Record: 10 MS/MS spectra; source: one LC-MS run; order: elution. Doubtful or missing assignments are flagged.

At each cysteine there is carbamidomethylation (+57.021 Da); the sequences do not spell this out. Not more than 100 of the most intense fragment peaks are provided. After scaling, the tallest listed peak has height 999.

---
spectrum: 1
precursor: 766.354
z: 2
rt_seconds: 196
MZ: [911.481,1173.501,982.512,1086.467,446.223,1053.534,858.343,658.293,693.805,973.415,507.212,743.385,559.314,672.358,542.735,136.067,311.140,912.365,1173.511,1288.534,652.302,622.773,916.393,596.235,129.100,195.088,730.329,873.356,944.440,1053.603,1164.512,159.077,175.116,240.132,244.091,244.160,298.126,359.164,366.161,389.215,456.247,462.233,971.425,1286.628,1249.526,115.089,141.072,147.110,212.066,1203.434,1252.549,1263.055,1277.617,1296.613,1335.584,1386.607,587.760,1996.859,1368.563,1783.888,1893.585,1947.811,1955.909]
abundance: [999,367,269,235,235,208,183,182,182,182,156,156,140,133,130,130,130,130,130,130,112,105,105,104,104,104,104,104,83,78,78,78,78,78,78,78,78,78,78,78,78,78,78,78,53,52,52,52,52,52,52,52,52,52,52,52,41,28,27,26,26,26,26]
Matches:
1. TGSTVIGGTSSPY[Phospho]KP, probability 0.45
2. TGSTVIGGTSS[Phospho]PYKP, probability 0.35
3. TGSTVIGGTS[Phospho]SPYKP, probability 0.10
The doubt is over which residue is modified.
Assignments (top candidate): 916.393: y_8 | 973.415: y_9 | 1086.467: y_10 | 1286.628: y_12 | 159.077: b_2 | 446.223: b_5 | 559.314: b_6 | 1288.534: b_13

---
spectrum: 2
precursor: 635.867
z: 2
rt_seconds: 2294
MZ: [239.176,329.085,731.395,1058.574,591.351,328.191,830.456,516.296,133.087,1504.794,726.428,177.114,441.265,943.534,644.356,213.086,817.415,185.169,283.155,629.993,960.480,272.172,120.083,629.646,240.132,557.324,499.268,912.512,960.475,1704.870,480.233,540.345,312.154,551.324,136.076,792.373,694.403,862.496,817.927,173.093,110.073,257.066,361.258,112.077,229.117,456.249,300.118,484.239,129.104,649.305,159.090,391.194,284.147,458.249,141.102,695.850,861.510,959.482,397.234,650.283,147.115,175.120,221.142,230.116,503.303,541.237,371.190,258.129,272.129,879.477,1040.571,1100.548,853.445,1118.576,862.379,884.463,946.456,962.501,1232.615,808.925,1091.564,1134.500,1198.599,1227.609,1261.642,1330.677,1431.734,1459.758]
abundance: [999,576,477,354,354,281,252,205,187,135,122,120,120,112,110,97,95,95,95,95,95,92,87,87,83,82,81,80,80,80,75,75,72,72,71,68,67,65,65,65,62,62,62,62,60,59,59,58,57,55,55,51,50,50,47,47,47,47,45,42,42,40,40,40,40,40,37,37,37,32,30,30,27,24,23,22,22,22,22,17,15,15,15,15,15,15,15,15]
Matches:
1. VIDLVSSPDVVK, probability 0.99
Modifications: none
Elemental formula: C57H99N13O19
Backbone bonds with an ion: 7 of 11
Order not fixed by the main ion series: V1-I2, P8-V11
Assignments: 147.115: y_1 | 557.324: y_5 | 644.356: y_6 | 731.395: y_7 | 830.456: y_8 | 943.534: y_9 | 1058.574: y_10 | 328.191: b_3 | 441.265: b_4 | 540.345: b_5 | 129.104: y_1-18 | 1040.571: y_10-18 | 300.118: int SPD | 312.154: int PDV | 371.190: int VSSP

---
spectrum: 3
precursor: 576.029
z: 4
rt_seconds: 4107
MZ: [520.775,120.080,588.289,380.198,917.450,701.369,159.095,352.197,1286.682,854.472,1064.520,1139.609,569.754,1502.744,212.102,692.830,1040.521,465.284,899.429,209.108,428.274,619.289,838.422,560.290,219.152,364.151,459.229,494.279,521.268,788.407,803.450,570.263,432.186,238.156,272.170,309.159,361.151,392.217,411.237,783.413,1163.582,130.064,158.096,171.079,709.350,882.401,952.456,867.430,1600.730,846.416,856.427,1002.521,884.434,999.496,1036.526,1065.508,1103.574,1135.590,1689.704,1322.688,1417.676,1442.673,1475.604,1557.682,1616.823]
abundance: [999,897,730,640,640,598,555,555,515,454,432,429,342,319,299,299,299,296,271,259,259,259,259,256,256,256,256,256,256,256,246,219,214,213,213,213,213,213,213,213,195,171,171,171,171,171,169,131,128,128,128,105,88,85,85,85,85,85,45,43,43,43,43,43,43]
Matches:
1. AHPGGPALSEFVWATGNT[Phospho]PRR, probability 0.65
2. AHPGGPALSEFVWAT[Phospho]GNTPRR, probability 0.20
The doubt is over which residue is modified.
Assignments (top candidate): 428.274: y_3 | 569.754: y_9(2+) | 619.289: y_10(2+) | 692.830: y_11(2+) | 1600.730: y_13 | 588.289: b_7 | 701.369: b_8 | 788.407: b_9 | 917.450: b_10 | 459.229: b_10(2+) | 1064.520: b_11 | 1163.582: b_12 | 783.413: y_7-98 | 392.217: y_7-98(2+) | 520.775: y_9-98(2+) | 1139.609: y_10-98 | 1286.682: y_11-98 | 1502.744: y_13-98 | 899.429: b_10-18 | 1036.526: a_11 | 1135.590: a_12 | 212.102: int PGG | 364.151: int SEF | 120.080: F immonium

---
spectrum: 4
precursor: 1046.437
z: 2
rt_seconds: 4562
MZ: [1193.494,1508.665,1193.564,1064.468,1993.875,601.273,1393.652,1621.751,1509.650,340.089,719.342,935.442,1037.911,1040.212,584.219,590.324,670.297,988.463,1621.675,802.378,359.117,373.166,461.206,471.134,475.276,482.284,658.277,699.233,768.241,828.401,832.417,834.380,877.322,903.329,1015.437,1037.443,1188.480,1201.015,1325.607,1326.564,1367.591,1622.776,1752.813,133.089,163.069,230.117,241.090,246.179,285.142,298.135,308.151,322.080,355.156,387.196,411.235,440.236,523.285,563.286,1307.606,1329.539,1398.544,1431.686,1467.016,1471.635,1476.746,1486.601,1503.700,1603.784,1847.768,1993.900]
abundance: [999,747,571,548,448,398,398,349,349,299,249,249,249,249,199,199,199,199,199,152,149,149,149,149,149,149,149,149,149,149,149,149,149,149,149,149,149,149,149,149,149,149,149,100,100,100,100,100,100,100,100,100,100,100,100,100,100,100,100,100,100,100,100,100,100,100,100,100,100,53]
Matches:
1. S[Phospho]ATMLDSIEETDEDTGAVK, probability 0.98
Modifications: phosphorylation on S1
Elemental formula: C81H135N20O40PS
Backbone bonds with an ion: 10 of 18
Order not fixed by the main ion series: S1-T3, S7-I8, D12-E13, D14-A17, V18-K19
Assignments: 246.179: y_2 | 590.324: y_6 | 834.380: y_8 | 935.442: y_9 | 1064.468: y_10 | 1193.494: y_11 | 1393.652: y_13 | 1508.665: y_14 | 1621.751: y_15 | 1752.813: y_16 | 340.089: b_3 | 471.134: b_4 | 584.219: b_5 | 699.233: b_6 | 802.378: y_15-18(2+) | 322.080: b_3-18 | 601.273: b_6-98 | 1847.768: b_18-98 | 1037.443: p-18(2+) | 1037.911: p-17(2+) | 461.206: int TMLD

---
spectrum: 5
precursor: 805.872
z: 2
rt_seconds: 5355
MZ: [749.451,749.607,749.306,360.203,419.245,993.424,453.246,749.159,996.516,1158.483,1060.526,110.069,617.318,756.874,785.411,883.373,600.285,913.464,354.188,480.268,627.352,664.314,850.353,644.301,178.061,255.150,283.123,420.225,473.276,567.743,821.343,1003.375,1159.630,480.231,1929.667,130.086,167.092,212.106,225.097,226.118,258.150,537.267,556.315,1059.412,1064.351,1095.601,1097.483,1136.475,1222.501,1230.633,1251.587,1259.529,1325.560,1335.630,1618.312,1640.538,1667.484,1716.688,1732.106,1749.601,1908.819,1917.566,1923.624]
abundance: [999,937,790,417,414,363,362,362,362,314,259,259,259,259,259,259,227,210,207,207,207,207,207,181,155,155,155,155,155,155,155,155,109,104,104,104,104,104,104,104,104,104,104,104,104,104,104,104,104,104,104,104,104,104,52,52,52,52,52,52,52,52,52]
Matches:
1. GGPAAVM[Oxidation]QSAAT[Phospho]LNAR, probability 0.50
2. GGPAAVM[Oxidation]QS[Phospho]AATLNAR, probability 0.50
The doubt is over which residue is modified.
Assignments (top candidate): 360.203: y_3 | 473.276: y_4 | 1158.483: y_10 | 212.106: b_3 | 453.246: b_6 | 600.285: b_7 | 556.315: y_5-98 | 627.352: y_6-98 | 785.411: y_8-98 | 1060.526: y_10-98 | 1230.633: y_12-98 | 756.874: p-98(2+) | 226.118: int GPA

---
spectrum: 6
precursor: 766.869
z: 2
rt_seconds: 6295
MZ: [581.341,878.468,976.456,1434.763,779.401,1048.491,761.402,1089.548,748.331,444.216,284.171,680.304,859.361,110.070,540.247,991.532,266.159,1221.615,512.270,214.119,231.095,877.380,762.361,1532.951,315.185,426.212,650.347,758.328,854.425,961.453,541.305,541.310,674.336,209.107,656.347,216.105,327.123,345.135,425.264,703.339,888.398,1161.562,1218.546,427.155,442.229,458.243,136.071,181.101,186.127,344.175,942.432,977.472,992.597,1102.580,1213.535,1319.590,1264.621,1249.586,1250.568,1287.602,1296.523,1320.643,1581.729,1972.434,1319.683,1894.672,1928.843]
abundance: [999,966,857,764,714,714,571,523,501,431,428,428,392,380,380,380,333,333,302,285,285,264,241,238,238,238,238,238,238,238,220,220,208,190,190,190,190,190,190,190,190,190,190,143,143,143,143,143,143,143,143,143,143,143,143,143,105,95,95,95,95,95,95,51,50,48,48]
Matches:
1. VNTEIVES[Phospho]PSIHK, probability 0.98
Modifications: phosphorylation on S8
Elemental formula: C63H106N17O25P
Backbone bonds with an ion: 7 of 12
Order not fixed by the main ion series: V1-N2, T3-E4, P9-I11, H12-K13
Assignments: 284.171: y_2 | 581.341: y_5 | 748.331: y_6 | 877.380: y_7 | 976.456: y_8 | 1089.548: y_9 | 214.119: b_2 | 444.216: b_4 | 1249.586: b_11 | 779.401: y_7-98 | 859.361: y_7-18 | 878.468: y_8-98 | 854.425: b_8-98 | 186.127: a_2 | 110.070: H immonium

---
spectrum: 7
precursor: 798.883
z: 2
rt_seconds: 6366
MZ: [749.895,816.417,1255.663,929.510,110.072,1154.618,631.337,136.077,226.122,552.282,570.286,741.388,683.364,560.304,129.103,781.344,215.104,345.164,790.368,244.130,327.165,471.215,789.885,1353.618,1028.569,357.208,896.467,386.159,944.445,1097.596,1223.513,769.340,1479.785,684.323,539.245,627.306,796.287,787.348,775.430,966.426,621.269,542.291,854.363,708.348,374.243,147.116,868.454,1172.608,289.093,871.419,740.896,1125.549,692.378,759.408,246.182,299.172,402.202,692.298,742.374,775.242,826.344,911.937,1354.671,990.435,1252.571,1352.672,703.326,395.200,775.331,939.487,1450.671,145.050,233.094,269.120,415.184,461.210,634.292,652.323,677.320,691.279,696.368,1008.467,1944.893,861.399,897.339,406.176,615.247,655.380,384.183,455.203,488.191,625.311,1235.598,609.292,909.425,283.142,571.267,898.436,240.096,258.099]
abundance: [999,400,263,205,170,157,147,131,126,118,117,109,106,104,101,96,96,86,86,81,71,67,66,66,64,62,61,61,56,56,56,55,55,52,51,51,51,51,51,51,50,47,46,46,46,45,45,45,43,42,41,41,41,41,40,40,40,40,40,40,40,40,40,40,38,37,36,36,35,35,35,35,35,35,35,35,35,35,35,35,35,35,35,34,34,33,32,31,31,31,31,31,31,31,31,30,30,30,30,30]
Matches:
1. DKTGS[Phospho]VLGQAGEQVK, probability 0.98
Modifications: phosphorylation on S5
Elemental formula: C63H110N19O27P
Backbone bonds with an ion: 12 of 14
Order not fixed by the main ion series: D1-K2, G11-E12
Assignments: 147.116: y_1 | 246.182: y_2 | 374.243: y_3 | 560.304: y_5 | 631.337: y_6 | 759.408: y_7 | 816.417: y_8 | 929.510: y_9 | 1028.569: y_10 | 1252.571: y_12 | 1353.618: y_13 | 677.320: y_13(2+) | 244.130: b_2 | 402.202: b_4 | 781.344: b_7 | 966.426: b_9 | 1223.513: b_12 | 1450.671: b_14 | 129.103: y_1-18 | 357.208: y_3-17 | 542.291: y_5-18 | 741.388: y_7-18 | 742.374: y_7-17 | 1097.596: y_11-98 | 1154.618: y_12-98 | 1255.663: y_13-98 | 692.378: y_14-98(2+) | 226.122: b_2-18 | 327.165: b_3-18 | 384.183: b_4-18 | 471.215: b_5-98 | 570.286: b_6-98 | 683.364: b_7-98 | 868.454: b_9-98 | 939.487: b_10-98 | 539.245: b_11-17(2+) | 1125.549: b_12-98 | 627.306: b_13-98(2+) | 1352.672: b_14-98 | 749.895: p-98(2+) | 789.885: p-18(2+) | 790.368: p-17(2+) | 299.172: int LGQ

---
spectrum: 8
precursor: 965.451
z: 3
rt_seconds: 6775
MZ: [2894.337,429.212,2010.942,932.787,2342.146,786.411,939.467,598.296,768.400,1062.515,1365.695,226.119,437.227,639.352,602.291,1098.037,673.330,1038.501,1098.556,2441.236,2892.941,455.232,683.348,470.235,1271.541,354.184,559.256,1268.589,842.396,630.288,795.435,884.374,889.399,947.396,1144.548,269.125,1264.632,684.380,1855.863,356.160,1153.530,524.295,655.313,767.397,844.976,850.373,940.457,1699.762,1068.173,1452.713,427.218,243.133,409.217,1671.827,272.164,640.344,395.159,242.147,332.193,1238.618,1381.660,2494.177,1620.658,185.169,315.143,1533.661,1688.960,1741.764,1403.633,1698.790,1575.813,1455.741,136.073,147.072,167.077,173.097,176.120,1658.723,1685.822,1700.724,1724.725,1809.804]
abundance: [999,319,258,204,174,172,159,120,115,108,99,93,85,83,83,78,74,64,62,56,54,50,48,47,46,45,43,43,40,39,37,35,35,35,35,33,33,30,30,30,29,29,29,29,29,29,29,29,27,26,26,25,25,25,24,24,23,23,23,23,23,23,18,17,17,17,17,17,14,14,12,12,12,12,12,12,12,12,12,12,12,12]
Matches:
1. AS[Phospho]QSVFALPENFAALDDVPASDEHRK, probability 0.75
2. ASQS[Phospho]VFALPENFAALDDVPASDEHRK, probability 0.20
The doubt is over which residue is modified.
Assignments (top candidate): 842.396: y_7 | 939.467: y_8 | 470.235: y_8(2+) | 1268.589: y_11 | 1381.660: y_12 | 1452.713: y_13 | 2010.942: y_18 | 1062.515: y_19(2+) | 1098.037: y_20(2+) | 2342.146: y_21 | 2441.236: y_22 | 1264.632: y_23(2+) | 884.374: b_8 | 1741.764: b_16 | 1403.633: y_25-17(2+) | 269.125: b_3-98 | 356.160: b_4-98 | 455.232: b_5-98 | 602.291: b_6-98 | 673.330: b_7-98 | 786.411: b_8-98 | 1724.725: b_16-17 | 2494.177: b_24-98 | 932.787: p-98(3+) | 2894.337: p | 630.288: int PENFAA

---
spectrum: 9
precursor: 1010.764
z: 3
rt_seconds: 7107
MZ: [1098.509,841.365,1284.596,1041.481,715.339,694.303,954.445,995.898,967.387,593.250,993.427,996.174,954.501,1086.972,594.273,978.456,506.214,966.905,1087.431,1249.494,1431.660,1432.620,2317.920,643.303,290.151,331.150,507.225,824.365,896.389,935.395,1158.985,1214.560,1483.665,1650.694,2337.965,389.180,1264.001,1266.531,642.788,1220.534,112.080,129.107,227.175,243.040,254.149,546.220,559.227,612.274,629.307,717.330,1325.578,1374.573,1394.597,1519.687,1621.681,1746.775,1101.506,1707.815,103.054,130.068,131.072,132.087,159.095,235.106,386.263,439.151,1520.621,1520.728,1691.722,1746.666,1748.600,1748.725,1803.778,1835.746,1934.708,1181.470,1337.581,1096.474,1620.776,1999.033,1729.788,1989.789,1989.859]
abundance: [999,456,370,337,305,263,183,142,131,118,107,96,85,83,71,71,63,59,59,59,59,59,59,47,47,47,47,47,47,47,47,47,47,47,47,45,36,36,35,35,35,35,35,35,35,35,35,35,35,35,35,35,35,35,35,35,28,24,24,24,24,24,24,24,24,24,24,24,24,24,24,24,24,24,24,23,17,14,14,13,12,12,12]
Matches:
1. SAAEAERPGSSGSGSTS[Phospho]FWGSIFTSSEDR, probability 0.35
2. SAAEAERPGSSGSGS[Phospho]TSFWGSIFTSSEDR, probability 0.20
3. SAAEAERPGS[Phospho]SGSGSTSFWGSIFTSSEDR, probability 0.10
4. SAAEAERPGSS[Phospho]GSGSTSFWGSIFTSSEDR, probability 0.10
The doubt is over which residue is modified.
Assignments (top candidate): 290.151: y_2 | 506.214: y_4 | 593.250: y_5 | 694.303: y_6 | 841.365: y_7 | 954.445: y_8 | 1041.481: y_9 | 1098.509: y_10 | 1284.596: y_11 | 642.788: y_11(2+) | 1431.660: y_12 | 559.227: b_6 | 715.339: b_7 | 594.273: b_13(2+) | 1432.620: b_16 | 1746.666: b_18 | 966.905: b_19(2+) | 1989.789: b_20

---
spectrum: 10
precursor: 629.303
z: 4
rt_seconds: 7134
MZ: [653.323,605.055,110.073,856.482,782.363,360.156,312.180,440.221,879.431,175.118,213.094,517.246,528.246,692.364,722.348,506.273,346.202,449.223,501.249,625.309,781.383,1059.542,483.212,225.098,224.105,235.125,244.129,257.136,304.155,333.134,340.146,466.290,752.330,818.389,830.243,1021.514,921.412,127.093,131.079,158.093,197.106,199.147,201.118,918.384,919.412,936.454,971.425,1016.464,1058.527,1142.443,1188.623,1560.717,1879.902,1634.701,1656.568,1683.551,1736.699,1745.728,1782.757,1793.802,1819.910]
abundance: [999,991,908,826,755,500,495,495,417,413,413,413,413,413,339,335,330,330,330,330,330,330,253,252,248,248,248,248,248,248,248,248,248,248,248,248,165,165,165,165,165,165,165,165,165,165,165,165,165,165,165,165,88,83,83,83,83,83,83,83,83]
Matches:
1. KPHSIVGHPDFVS[Phospho]PGPEFGHHR, probability 0.90
Modifications: phosphorylation on S13
Elemental formula: C111H161N34O32P
Backbone bonds with an ion: 8 of 21
Order not fixed by the main ion series: K1-H8, P9-S13, F18-H20
Assignments: 175.118: y_1 | 312.180: y_2 | 653.323: y_5 | 782.363: y_6 | 879.431: y_7 | 440.221: y_7(2+) | 936.454: y_8 | 517.246: y_9(2+) | 856.482: b_8 | 818.389: b_15(2+) | 158.093: y_1-17 | 919.412: y_8-17 | 1016.464: y_9-17 | 918.384: y_16-17(2+) | 692.364: b_13-98(2+) | 1560.717: b_14-18 | 197.106: int HS-28 | 225.098: int HS | 360.156: int PDF | 528.246: int PGPEF | 110.073: H immonium

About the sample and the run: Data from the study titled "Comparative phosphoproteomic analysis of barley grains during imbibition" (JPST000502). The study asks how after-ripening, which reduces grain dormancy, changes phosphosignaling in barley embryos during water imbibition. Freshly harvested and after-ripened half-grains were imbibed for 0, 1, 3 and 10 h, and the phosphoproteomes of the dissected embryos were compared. Conditions of this sample: organism: Hordeum vulgare; strain: Golden Promise; material: embryo; extract: phosphopeptide enrichment (HAMMOC, titania). The sample was digested using trypsin. Instrument = TripleTOF 5600.